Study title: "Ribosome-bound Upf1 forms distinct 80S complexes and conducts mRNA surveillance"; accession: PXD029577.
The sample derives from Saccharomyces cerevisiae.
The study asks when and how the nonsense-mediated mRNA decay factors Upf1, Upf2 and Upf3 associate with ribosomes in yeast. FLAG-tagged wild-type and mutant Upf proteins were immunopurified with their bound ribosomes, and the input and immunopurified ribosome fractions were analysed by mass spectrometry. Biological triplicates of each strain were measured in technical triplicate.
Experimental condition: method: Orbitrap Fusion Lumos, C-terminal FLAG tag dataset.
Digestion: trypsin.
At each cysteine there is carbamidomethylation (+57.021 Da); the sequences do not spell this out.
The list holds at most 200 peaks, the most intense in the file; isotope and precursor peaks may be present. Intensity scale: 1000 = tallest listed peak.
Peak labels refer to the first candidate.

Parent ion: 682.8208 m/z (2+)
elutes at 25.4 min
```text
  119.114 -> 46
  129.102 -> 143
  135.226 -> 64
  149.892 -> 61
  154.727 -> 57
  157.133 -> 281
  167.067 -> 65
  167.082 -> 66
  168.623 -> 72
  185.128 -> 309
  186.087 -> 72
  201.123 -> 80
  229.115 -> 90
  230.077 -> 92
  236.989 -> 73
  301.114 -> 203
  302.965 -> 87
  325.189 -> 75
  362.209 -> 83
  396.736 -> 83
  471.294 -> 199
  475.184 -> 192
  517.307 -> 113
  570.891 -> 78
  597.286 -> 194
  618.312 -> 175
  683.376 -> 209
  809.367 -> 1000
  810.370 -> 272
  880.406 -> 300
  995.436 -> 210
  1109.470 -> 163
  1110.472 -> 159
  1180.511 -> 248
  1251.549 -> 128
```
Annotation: y1-18 at 129.102; a2 at 157.133; b2 at 185.128; int(AN) at 186.087; int(ND) at 230.077; int(AND) at 301.114; int(PDFD) at 475.184; y5 at 597.286; y7 at 809.367; y7 isotope at 810.370; y8 at 880.406; y9 at 995.436; y10 at 1109.470; y10 isotope at 1110.472; y11 at 1180.511; y12 at 1251.549
Putative peptide: IAANDAPDFDSTK
Posterior probability: 99%
Modifications: none
Formula: C58H89N15O23
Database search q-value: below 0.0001
Measured neutral mass: 1363.627 Da